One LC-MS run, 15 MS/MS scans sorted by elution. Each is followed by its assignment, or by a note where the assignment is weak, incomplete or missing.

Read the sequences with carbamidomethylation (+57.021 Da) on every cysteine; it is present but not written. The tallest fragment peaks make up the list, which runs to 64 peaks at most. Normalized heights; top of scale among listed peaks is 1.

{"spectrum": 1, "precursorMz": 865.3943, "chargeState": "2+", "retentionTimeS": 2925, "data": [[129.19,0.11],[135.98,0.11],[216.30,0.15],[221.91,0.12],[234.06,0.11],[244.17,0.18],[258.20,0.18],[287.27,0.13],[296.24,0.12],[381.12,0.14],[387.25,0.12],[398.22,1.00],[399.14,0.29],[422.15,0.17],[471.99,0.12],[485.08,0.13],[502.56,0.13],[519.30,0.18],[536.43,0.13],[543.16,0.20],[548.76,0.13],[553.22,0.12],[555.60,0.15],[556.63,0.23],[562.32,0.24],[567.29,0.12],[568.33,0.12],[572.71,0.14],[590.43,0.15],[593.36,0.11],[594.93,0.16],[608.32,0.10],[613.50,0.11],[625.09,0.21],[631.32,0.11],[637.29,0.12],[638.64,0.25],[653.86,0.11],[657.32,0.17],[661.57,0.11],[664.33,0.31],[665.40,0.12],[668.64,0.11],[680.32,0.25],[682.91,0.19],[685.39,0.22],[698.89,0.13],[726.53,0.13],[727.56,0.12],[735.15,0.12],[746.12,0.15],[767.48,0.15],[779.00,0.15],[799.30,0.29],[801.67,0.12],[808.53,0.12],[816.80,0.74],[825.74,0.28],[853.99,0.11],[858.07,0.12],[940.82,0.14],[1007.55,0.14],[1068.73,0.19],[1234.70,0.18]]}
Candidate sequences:
- RSAT(ph)PANSSNGANFQK | 85%
- RS(ph)ATPANSSNGANFQK | 5%
Positional isomers that this scan does not fully resolve.
Precursor error: +9.2 ppm
Neutral mass: 1728.774 Da
Ions assigned, assuming the first:
y3: 422.15
y4: 536.43
y12: 1234.70
b2: 244.17
b5: 593.36
y2-NH3: 258.20
y4-NH3: 519.30
b4-H3PO4: 398.22
b7-H3PO4: 680.32
b8-H3PO4: 767.48
b12-H3PO4 2+: 548.76
a3: 287.27
a1 or y1-H2O: 129.19
y6 or b6: 664.33
prec-H3PO4 2+: 816.80
b4-H3PO4 13C: 399.14

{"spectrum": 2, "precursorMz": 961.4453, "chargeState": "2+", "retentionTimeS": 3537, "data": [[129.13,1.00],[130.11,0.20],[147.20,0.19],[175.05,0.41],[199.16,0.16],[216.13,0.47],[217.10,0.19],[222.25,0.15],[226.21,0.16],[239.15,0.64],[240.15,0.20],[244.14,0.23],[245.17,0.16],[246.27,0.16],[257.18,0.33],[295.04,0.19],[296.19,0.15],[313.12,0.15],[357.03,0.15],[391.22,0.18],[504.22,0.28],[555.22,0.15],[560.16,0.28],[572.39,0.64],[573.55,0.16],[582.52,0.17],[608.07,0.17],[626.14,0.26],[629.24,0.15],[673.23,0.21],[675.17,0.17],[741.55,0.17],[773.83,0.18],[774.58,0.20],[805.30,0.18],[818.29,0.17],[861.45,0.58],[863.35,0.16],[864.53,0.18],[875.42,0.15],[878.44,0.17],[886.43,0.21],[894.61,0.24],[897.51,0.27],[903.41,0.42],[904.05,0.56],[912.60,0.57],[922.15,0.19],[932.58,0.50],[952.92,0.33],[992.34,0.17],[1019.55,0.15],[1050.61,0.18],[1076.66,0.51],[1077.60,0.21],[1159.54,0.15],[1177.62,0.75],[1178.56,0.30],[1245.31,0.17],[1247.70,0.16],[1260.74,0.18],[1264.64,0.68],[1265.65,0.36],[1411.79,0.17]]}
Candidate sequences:
- KQS(ph)SFSTGSASTTPTQAR | 60%
- KQSS(ph)FSTGSASTTPTQAR | 35%
Positional isomers that this scan does not fully resolve.
Neutral mass: 1920.876 Da
Ions assigned, assuming the first:
y1: 175.05
y2: 246.27
y5: 572.39
y7: 774.58
y8: 861.45
y9: 932.58
y10: 1019.55
y11: 1076.66
y12: 1177.62
y13: 1264.64
y14: 1411.79
y17 2+: 897.51
b2: 257.18
b8: 903.41
b2-H2O: 239.15
b8-H3PO4: 805.30
b8-NH3: 886.43
b11-H3PO4: 1050.61
a7: 818.29
a8: 875.42
prec-H3PO4 2+: 912.60
y5 13C: 573.55
y11 13C: 1077.60
y12 13C: 1178.56
y13 13C: 1265.65

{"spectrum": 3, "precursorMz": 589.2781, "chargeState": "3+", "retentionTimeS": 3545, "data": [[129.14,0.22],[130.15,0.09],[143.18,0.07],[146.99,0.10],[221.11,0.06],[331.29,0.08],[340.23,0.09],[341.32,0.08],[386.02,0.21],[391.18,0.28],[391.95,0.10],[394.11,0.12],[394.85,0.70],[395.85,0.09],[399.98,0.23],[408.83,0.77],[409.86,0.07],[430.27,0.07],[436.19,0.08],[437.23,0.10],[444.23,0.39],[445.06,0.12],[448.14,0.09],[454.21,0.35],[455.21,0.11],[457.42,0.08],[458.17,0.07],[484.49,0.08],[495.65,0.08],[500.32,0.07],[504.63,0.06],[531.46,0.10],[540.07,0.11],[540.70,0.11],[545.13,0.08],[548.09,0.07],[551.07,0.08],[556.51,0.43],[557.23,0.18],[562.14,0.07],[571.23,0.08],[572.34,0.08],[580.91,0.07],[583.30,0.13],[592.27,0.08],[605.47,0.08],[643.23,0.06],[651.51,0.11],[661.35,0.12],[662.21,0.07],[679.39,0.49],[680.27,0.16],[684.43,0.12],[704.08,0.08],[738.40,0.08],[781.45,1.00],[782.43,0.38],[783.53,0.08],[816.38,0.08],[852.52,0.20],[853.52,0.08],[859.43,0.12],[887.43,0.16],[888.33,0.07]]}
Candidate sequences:
- RSSFNSHAPTEPIS(ph)R | 98%
Precursor error: +10.2 ppm
Neutral mass: 1764.812 Da
Ions assigned:
b3: 331.29
b5: 592.27
b6: 679.39
b6 2+: 340.23
b7: 816.38
b7 2+: 408.83
b8: 887.43
b8 2+: 444.23
y3-H2O: 437.23
y4-H3PO4: 454.21
y6-H3PO4: 684.43
y8-H3PO4: 852.52
b6-H2O: 661.35
b13-H2O 2+: 704.08
a1: 129.14
b14 3+ or y14-H2O 3+: 531.46
prec-H3PO4 3+: 556.51
b6 13C: 680.27
y8-H3PO4 13C: 853.52
b8 13C: 888.33

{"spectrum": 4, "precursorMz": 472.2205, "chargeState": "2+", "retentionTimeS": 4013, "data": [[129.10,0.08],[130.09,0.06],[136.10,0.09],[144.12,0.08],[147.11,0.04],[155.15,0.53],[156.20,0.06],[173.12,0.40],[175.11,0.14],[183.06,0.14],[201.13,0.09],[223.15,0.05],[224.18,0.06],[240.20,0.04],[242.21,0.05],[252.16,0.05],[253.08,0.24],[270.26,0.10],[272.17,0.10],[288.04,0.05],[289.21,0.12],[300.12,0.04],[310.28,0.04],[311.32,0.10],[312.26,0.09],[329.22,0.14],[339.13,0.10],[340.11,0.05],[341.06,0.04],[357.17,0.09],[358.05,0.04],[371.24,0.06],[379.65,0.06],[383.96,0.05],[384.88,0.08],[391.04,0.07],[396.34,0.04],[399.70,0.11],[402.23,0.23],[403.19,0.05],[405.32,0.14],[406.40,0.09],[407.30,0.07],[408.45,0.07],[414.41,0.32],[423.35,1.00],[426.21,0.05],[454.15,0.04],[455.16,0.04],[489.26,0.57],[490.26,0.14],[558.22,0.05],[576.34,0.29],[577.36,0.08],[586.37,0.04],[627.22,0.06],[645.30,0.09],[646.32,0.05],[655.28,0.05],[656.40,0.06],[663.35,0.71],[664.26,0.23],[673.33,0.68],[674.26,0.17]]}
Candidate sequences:
- S(ph)ISSSLNR | 98%
Precursor error: +9.8 ppm
Neutral mass: 942.426 Da
Ions assigned:
y1: 175.11
y2: 289.21
y3: 402.23
y4: 489.26
y5: 576.34
y6: 663.35
b4: 455.16
b6: 655.28
y2-NH3: 272.17
y5-H2O: 558.22
y6-H2O: 645.30
b2-H3PO4: 183.06
b3-H3PO4: 270.26
b4-H3PO4: 357.17
a2: 253.08
prec-H3PO4 2+: 423.35
y3 13C: 403.19
y4 13C: 490.26
y5 13C: 577.36
y6 13C: 664.26

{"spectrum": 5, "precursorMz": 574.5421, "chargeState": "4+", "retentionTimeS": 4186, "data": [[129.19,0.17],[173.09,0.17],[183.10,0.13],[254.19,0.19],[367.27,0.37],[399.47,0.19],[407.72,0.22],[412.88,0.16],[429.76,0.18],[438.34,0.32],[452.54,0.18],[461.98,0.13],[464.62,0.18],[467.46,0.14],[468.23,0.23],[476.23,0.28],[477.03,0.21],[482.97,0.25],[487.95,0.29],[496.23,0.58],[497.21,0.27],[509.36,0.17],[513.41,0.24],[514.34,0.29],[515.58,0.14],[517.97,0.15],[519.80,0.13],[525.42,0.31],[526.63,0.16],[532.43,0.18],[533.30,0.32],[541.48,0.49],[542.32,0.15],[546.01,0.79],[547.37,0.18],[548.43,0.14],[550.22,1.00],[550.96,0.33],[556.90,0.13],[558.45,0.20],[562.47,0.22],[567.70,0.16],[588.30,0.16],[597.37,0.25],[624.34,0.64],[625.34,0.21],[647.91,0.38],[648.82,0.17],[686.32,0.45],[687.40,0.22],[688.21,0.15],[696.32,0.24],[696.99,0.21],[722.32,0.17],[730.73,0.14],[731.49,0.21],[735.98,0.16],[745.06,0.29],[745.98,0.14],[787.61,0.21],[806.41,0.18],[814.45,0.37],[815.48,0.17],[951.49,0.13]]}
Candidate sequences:
- RPLEQLS(ph)PTELHQGDRPNK | 98%
Precursor error: +9.8 ppm
Neutral mass: 2294.139 Da
Ions assigned:
y4: 514.34
y6: 686.32
y7: 814.45
y7 2+: 407.72
y8: 951.49
y8 2+: 476.23
y10 2+: 597.37
y11 2+: 647.91
y12 2+: 696.32
b2: 254.19
b3: 367.27
b4: 496.23
b5: 624.34
y14-H3PO4 2+: 787.61
b7-H3PO4: 806.41
a1 or y1-H2O: 129.19
prec-H3PO4 4+: 550.22
b5 13C: 625.34
y6 13C: 687.40
y7 13C: 815.48

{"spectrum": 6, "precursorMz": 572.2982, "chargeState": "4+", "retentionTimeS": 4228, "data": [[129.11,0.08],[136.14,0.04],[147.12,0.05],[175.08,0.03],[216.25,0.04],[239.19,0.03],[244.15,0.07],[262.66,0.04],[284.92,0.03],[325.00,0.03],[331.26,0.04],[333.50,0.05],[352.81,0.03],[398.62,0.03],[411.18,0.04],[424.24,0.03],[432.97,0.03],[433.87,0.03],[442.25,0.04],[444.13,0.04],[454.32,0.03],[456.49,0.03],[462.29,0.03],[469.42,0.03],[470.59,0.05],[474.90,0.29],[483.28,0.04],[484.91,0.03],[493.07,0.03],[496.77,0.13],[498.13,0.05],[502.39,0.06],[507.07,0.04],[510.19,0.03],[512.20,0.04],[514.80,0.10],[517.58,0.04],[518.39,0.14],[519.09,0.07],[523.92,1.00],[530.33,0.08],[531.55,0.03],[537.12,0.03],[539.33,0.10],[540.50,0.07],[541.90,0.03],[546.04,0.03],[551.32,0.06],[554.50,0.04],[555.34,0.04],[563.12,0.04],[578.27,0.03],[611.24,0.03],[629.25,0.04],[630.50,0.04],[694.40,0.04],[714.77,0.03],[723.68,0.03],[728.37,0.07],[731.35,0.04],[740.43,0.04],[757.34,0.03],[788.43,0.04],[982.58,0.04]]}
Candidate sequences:
- SKTS(ph)PIISTAHTPQQVAQSPK | 60%
- SKT(ph)SPIISTAHTPQQVAQSPK | 15%
- SKTSPIIS(ph)TAHTPQQVAQSPK | 10%
- SKTSPIISTAHT(ph)PQQVAQSPK | 5%
Positional isomers that this scan does not fully resolve.
Neutral mass: 2285.164 Da
Ions assigned, assuming the first:
y1: 147.12
y2: 244.15
y3: 331.26
y5: 530.33
y9: 982.58
b2: 216.25
b6: 694.40
y1-H2O: 129.11
y4-NH3: 442.25
b5-H3PO4: 483.28
b10-H3PO4 2+: 484.91

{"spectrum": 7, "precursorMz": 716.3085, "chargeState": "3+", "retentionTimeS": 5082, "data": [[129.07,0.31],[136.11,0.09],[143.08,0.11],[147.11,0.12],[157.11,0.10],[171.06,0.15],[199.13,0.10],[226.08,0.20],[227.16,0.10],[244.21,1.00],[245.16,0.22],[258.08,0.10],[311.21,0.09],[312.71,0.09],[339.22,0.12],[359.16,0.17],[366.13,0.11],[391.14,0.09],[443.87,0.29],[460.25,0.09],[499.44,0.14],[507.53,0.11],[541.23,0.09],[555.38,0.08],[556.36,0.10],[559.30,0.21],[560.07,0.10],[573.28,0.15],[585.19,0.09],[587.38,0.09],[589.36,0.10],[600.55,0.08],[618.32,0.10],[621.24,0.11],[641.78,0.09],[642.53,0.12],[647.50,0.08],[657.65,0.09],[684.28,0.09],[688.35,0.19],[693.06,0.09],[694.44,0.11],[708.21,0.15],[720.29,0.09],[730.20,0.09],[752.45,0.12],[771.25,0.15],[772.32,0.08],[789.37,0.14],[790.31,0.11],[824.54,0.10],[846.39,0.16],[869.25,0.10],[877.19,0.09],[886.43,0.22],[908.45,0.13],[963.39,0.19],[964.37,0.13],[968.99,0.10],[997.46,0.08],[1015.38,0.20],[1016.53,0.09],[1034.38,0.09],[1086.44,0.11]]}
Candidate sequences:
- KDDSIT(ph)EDEASSTDLTDPK | 65%
- KDDS(ph)ITEDEASSTDLTDPK | 35%
Positional isomers that this scan does not fully resolve.
Neutral mass: 2145.904 Da
Ions assigned, assuming the first:
y1: 147.11
y4: 460.25
y5: 573.28
y6: 688.35
y7: 789.37
y9: 963.39
b5: 559.30
b7: 869.25
b13 2+: 730.20
y1-H2O: 129.07
b5-H2O: 541.23
b8-H3PO4 2+: 443.87
b9-H3PO4: 1015.38
b10-H3PO4: 1086.44
b11-H3PO4 2+: 587.38
b2-H2O or y2-H2O: 226.08
y2 or b2: 244.21
y3 or b3: 359.16
y9 13C: 964.37
b9-H3PO4 13C: 1016.53

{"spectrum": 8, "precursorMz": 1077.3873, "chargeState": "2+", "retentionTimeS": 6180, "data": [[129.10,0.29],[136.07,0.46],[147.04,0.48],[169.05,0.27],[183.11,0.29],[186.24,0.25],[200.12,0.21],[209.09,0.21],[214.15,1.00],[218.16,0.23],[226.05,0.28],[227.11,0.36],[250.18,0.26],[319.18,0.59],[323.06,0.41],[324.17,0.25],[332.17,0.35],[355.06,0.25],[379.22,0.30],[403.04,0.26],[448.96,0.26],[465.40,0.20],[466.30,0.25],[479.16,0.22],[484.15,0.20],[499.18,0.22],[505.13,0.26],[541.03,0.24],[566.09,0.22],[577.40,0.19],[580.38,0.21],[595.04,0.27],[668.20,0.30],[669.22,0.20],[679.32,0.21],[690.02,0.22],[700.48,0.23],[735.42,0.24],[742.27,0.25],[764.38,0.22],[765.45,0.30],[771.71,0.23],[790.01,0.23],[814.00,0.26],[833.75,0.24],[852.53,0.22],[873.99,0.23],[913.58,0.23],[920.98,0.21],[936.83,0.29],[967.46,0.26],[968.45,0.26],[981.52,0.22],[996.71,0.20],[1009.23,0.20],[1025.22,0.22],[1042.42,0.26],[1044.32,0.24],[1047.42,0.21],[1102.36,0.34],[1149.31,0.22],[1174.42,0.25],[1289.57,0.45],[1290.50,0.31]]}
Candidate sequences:
- VNYAES(ph)DDDDS(ph)DTTFTAK | 60%
- VNYAES(ph)DDDDSDT(ph)TFTAK | 10%
- VNY(ph)AESDDDDS(ph)DTTFTAK | 10%
- VNYAES(ph)DDDDSDTT(ph)FTAK | 5%
Positional isomers that this scan does not fully resolve.
Neutral mass: 2152.760 Da
Ions assigned, assuming the first:
y1: 147.04
y2: 218.16
y3: 319.18
y4: 466.30
y6: 668.20
b2: 214.15
b5: 577.40
y1-H2O: 129.10
y2-H2O: 200.12
y8-H3PO4: 852.53
y9-H3PO4: 967.46
y9-H2O: 1047.42
a2: 186.24
immonium Y: 136.07

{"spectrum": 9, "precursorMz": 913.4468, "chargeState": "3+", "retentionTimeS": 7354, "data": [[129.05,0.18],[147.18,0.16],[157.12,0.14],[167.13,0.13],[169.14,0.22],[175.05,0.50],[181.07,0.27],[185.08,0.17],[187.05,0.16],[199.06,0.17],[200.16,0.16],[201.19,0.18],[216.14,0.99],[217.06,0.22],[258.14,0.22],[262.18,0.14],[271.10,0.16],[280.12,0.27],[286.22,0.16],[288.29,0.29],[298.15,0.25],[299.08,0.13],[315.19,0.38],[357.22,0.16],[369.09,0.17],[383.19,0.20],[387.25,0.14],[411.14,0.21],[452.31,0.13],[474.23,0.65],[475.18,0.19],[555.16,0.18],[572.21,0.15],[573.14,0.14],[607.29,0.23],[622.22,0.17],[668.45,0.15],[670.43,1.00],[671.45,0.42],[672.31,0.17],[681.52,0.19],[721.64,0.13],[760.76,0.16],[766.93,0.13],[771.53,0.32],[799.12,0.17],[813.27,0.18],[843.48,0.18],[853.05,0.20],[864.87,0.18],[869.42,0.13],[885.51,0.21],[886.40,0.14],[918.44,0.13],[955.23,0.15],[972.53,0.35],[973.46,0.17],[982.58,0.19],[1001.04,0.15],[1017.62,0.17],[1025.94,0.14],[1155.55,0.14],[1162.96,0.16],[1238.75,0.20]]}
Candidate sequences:
- SQVGEAPSLLSSNNTS(ph)NSNTPVSVIR | 50%
- SQVGEAPSLLSSNNT(ph)SNSNTPVSVIR | 20%
- SQVGEAPSLLS(ph)SNNTSNSNTPVSVIR | 10%
- SQVGEAPSLLSS(ph)NNTSNSNTPVSVIR | 10%
Positional isomers that this scan does not fully resolve.
Neutral mass: 2737.319 Da
Ions assigned, assuming the first:
y1: 175.05
y2: 288.29
y3: 387.25
y4: 474.23
y6: 670.43
y7: 771.53
y8: 885.51
y9: 972.53
b2: 216.14
b3: 315.19
b6: 572.21
b9: 869.42
b10: 982.58
y1-H2O: 157.12
y11-H3PO4: 1155.55
b2-NH3: 199.06
b3-NH3: 298.15
b18-H2O 2+: 918.44
b20-H2O 2+: 1025.94
y4 13C: 475.18
y6 13C: 671.45
y8 13C: 886.40
y9 13C: 973.46

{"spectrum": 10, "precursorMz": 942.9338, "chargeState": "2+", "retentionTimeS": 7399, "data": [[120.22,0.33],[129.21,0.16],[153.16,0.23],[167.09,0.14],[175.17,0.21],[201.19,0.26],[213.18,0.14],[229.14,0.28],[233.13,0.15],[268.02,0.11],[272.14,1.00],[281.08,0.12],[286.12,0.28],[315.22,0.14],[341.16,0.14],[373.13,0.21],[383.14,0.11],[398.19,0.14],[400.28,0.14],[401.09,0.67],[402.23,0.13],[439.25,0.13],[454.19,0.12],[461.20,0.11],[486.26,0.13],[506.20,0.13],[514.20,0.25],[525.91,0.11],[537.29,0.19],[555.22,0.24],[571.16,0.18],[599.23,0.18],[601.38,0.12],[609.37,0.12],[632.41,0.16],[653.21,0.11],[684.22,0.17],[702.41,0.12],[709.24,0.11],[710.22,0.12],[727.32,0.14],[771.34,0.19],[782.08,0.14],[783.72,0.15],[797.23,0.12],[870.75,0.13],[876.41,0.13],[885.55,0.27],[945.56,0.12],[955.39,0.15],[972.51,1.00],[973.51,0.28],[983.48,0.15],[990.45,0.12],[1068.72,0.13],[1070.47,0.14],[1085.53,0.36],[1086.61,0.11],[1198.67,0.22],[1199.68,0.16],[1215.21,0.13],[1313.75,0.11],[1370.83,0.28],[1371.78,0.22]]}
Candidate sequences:
- TSPMGDLLSNSETLS(ph)PR | 99%
Precursor error: +10.3 ppm
Neutral mass: 1883.853 Da
Ions assigned:
y1: 175.17
y2: 272.14
y3: 439.25
y5: 653.21
y6: 782.08
y8: 983.48
y9: 1070.47
b3: 286.12
b7: 702.41
y3-H3PO4: 341.16
y4-H3PO4: 454.19
y5-H3PO4: 555.22
y7-H3PO4: 771.34
y8-H3PO4: 885.55
y9-H3PO4: 972.51
y10-H3PO4: 1085.53
y11-H3PO4: 1198.67
y12-H3PO4: 1313.75
y13-H3PO4: 1370.83
b3-H2O: 268.02
b6-H2O: 571.16
b8-H2O: 797.23
b7-H2O or y6-H3PO4: 684.22
y9-H3PO4 13C: 973.51
y10-H3PO4 13C: 1086.61
y11-H3PO4 13C: 1199.68
y13-H3PO4 13C: 1371.78

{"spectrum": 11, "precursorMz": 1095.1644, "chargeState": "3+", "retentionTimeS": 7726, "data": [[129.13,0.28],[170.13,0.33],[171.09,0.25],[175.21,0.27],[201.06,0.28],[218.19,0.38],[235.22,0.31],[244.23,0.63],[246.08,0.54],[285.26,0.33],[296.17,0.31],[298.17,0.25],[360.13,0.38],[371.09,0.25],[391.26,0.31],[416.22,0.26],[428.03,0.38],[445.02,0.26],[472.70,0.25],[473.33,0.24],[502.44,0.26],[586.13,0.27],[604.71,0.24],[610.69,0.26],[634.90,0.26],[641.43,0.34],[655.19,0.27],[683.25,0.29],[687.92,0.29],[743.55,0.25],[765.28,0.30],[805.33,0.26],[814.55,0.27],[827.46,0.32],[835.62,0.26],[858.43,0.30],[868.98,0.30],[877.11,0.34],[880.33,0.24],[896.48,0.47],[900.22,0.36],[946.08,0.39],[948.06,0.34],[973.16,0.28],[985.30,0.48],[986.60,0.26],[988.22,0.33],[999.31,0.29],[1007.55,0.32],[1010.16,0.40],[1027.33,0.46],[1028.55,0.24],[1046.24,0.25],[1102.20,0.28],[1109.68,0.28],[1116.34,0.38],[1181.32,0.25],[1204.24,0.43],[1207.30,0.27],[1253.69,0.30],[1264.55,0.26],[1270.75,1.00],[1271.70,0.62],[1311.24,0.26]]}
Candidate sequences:
- NMGGLLDSPDGNDVLSSSSS(ph)PTSSAGELHFPK | 35%
- NMGGLLDS(ph)PDGNDVLSSSSSPTSSAGELHFPK | 20%
- NMGGLLDSPDGNDVLSSS(ph)SSPTSSAGELHFPK | 10%
- NMGGLLDSPDGNDVLSS(ph)SSSPTSSAGELHFPK | 10%
Positional isomers that this scan does not fully resolve.
Neutral mass: 3282.471 Da
Ions assigned, assuming the first:
y2: 244.23
y3: 391.26
y5: 641.43
y7: 827.46
y12: 1270.75
y26 3+: 900.22
b2: 246.08
b4: 360.13
b5: 473.33
b18 2+: 880.33
b20 2+: 1007.55
y1-H2O: 129.13
b7-H2O: 683.25
a2: 218.19
y12 13C: 1271.70

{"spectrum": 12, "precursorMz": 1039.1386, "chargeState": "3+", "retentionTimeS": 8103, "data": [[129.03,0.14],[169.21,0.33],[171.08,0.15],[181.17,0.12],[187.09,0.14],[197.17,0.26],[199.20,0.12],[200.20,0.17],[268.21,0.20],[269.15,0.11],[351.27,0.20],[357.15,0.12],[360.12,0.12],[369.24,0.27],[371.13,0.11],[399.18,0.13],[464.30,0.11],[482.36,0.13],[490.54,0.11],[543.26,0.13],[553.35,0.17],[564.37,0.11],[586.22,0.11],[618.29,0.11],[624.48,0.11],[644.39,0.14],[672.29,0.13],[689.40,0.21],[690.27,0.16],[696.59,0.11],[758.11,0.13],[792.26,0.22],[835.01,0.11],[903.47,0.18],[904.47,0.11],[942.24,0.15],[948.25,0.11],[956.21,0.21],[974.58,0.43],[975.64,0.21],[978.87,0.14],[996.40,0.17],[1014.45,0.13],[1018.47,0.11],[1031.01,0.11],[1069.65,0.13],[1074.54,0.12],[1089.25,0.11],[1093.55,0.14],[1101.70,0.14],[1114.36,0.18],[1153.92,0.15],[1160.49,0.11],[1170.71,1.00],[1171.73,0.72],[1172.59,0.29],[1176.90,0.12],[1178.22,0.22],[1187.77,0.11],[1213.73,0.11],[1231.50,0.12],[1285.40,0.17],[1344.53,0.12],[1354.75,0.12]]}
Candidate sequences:
- GSGEDDEEETETT(ph)PTSTVPVATIAQETLK | 35%
- GSGEDDEEETETTPTS(ph)TVPVATIAQETLK | 20%
- GSGEDDEEETETTPT(ph)STVPVATIAQETLK | 10%
- GSGEDDEEETETTPTST(ph)VPVATIAQETLK | 10%
Positional isomers that this scan does not fully resolve.
Neutral mass: 3114.394 Da
Ions assigned, assuming the first:
y3 2+: 181.17
y5: 618.29
y6: 689.40
y8: 903.47
y9: 974.58
y11: 1170.71
y22 2+: 1213.73
b9: 948.25
b6-H2O: 543.26
b11-H2O: 1160.49
b7-H2O or y6-NH3: 672.29
y8 13C: 904.47
y9 13C: 975.64
y11 13C: 1171.73

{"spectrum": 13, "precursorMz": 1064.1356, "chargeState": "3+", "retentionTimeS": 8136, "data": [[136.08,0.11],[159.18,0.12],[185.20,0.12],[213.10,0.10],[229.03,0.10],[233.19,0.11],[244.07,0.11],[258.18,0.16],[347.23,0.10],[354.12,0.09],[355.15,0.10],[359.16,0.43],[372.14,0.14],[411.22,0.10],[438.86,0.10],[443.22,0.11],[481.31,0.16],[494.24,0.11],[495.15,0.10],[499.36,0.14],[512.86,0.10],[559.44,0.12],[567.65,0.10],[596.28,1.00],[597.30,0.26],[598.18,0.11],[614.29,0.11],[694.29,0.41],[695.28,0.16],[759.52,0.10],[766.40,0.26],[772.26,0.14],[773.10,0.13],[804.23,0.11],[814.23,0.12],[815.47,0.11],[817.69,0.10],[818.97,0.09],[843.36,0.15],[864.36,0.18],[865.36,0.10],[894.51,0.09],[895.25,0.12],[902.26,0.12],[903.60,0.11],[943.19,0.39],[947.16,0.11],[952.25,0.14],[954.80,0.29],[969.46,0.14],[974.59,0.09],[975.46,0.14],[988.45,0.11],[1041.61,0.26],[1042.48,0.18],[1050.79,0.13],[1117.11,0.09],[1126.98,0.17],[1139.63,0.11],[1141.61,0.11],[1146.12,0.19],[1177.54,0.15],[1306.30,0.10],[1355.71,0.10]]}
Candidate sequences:
- WANPSEESLEDSYDQSNVFQGLPAS(ph)PSR | 85%
Precursor error: +8.9 ppm
Neutral mass: 3189.385 Da
Ions assigned:
y3: 359.16
y6: 694.29
y8: 864.36
y10: 1139.63
b2: 258.18
b3: 372.14
b7: 814.23
y6-H3PO4: 596.28
y8-H3PO4: 766.40
y9-H3PO4: 894.51
y10-H3PO4: 1041.61
b3-H2O: 354.12
b3-NH3 or y7-H3PO4 2+: 355.15
y9-NH3 or y18-H3PO4 2+: 975.46
immonium Y: 136.08
immonium W: 159.18
y6 13C: 695.28
y8 13C: 865.36
y10-H3PO4 13C: 1042.48

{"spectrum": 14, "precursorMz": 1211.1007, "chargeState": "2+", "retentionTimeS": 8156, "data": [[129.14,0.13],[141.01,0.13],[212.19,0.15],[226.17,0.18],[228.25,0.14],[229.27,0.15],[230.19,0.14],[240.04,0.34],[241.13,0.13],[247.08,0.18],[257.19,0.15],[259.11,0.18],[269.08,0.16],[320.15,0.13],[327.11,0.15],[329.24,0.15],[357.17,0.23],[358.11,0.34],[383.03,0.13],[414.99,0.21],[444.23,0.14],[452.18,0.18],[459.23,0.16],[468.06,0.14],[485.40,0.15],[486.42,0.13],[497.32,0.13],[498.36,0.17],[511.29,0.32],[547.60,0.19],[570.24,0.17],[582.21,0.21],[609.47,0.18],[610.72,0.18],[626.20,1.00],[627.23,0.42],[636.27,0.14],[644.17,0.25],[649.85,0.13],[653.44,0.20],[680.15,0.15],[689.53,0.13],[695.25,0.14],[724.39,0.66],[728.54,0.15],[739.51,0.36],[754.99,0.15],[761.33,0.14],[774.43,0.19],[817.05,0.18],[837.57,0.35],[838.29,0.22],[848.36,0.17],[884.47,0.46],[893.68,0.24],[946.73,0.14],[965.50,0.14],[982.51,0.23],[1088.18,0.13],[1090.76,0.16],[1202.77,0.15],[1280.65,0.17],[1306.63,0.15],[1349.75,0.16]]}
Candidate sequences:
- ARTS(ph)LDLPGVTNAASLIGTQQNN | 75%
- ART(ph)SLDLPGVTNAASLIGTQQNN | 20%
Positional isomers that this scan does not fully resolve.
Neutral mass: 2420.187 Da
Ions assigned, assuming the first:
y2: 247.08
y7: 774.43
b2: 228.25
b3: 329.24
b5: 609.47
b6: 724.39
b7: 837.57
b10: 1090.76
y2-H2O: 229.27
y3-H2O: 357.17
y4-H2O: 485.40
b5-H3PO4: 511.29
b6-H3PO4: 626.20
b7-H3PO4: 739.51
b9-H3PO4: 893.68
b11-H3PO4 2+: 547.60
b14-H3PO4: 1349.75
b6-H3PO4 13C: 627.23

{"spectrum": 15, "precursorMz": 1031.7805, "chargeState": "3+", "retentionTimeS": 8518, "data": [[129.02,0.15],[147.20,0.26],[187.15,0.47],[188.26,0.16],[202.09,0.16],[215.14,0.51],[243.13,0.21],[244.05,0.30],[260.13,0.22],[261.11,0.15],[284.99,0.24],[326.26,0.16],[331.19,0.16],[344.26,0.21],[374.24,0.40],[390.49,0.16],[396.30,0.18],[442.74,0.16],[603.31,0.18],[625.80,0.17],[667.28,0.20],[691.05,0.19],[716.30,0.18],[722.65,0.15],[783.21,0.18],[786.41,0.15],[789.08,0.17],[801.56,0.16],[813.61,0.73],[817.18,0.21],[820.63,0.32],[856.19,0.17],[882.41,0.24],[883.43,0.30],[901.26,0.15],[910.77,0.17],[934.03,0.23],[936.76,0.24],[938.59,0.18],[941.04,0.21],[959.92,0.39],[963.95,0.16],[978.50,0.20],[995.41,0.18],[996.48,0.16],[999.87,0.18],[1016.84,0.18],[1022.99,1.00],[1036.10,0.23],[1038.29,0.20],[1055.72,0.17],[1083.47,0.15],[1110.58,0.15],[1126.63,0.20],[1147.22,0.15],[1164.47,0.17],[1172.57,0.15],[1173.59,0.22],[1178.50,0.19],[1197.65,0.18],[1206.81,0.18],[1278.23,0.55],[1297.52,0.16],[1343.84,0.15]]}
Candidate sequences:
- DVMGGGASNFNNM(ox)MLENSDLS(ph)PNDLNLK | 98%
Precursor error: +8.7 ppm
Neutral mass: 3092.320 Da
Ions assigned:
y1: 147.20
y2: 260.13
y3: 374.24
y6: 716.30
y7: 813.61
b2: 215.14
b12: 1164.47
y2-NH3: 243.13
y8-H3PO4: 882.41
y10-H3PO4: 1110.58
a2: 187.15
y11-H3PO4 or b23-H3PO4 2+: 1197.65

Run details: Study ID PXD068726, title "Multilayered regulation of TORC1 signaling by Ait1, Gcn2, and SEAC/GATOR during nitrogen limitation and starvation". Origin (species): Saccharomyces cerevisiae. The sample was digested using trypsin. Instrument | Orbitrap Fusion Lumos. Fragment m/z values are accurate only to about 0.5.